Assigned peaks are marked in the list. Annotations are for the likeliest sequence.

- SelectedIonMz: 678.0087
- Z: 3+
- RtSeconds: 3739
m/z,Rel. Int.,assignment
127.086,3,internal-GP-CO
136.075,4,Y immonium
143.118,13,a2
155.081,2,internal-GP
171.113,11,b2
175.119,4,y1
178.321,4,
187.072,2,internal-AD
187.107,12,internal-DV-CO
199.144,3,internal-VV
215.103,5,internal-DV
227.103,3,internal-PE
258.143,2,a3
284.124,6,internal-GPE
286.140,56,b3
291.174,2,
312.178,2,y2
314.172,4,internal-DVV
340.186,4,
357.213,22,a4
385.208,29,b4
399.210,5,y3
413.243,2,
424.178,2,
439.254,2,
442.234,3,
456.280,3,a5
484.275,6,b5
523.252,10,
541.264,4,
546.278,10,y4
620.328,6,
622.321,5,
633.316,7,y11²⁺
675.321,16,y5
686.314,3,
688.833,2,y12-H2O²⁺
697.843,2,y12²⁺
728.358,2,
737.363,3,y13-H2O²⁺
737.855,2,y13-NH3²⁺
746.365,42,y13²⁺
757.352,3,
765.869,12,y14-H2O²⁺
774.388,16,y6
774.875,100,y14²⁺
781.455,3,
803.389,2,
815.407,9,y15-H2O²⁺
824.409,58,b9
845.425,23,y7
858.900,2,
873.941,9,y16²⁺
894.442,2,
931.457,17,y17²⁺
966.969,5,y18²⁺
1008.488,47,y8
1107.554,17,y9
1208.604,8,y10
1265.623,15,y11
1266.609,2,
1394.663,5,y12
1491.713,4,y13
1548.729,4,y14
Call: VADVVGPEGTVYAVEFSHR
Confidence: almost certain
Other possibilities: none
Modifications: none; Monoisotopic mass: 2031.0062 Da; Mass error: -0.9 ppm; Share of listed intensity explained: 91%; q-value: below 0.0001; Residues the ladder does not order: none

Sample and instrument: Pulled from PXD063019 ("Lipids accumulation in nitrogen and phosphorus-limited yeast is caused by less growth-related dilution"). Species in the dataset: Yarrowia lipolytica and Rhodotorula toruloides. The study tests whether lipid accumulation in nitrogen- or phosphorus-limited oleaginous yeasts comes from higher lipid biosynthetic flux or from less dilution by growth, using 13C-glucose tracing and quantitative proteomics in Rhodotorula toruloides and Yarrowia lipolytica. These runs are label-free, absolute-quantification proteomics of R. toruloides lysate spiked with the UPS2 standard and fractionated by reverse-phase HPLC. Recorded for this sample: strain: IFO0880; material: cells; method: label-free data-dependent acquisition, Orbitrap Fusion Lumos. Digestion: trypsin. Fragmentation technique: HCD.